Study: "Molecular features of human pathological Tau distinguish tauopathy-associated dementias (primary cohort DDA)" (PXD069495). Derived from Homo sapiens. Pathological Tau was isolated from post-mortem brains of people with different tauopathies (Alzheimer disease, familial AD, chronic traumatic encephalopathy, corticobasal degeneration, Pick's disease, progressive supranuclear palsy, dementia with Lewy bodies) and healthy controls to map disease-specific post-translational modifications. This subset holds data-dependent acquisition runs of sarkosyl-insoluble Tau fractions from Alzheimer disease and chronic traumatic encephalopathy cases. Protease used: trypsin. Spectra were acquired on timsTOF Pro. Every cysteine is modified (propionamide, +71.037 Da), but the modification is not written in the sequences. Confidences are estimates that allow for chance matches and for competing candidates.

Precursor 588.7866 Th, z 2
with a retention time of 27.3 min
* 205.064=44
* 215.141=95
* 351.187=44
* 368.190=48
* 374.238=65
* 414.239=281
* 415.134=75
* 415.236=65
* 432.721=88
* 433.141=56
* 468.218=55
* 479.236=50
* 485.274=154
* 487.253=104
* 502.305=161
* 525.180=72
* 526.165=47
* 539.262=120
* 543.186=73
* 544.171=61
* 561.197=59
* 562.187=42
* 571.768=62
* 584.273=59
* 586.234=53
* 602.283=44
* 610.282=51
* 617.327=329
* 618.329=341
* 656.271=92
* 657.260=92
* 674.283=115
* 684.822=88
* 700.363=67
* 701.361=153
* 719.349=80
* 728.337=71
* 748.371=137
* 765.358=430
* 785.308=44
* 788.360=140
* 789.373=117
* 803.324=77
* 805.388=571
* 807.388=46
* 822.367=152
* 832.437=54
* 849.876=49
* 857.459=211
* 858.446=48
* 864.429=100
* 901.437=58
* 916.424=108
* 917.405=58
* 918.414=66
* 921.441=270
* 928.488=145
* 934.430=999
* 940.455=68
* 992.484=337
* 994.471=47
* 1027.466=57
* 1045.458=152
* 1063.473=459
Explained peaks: 374.238 is y3 +INK, 617.327 is y5 +DQ, 748.371 is y6 +M, 805.388 is y7 +G, 934.430 is y8 +E, 1063.473 is y9 +E, 803.324 is b7, 485.274 is y4-NH3, 788.360 is y7-NH3, 917.405 is y8-NH3, 1045.458 is y9-H2O, 657.260 is b6-H2O, 785.308 is b7-H2O, 215.141 is a2, 433.141 is EGMD internal, 918.414 is y8-NH3 isotope
Match: IEEGMDQINK (confidence 99%)
Monoisotopic mass: 1175.5492 Da
Intensity explained: 41%
Backbone bonds with an ion: 6 of 9
Protein: Synaptosomal-associated protein 25 (SNAP25, P60880)
Taxon: Homo sapiens
Neutral mass: 1175.559 Da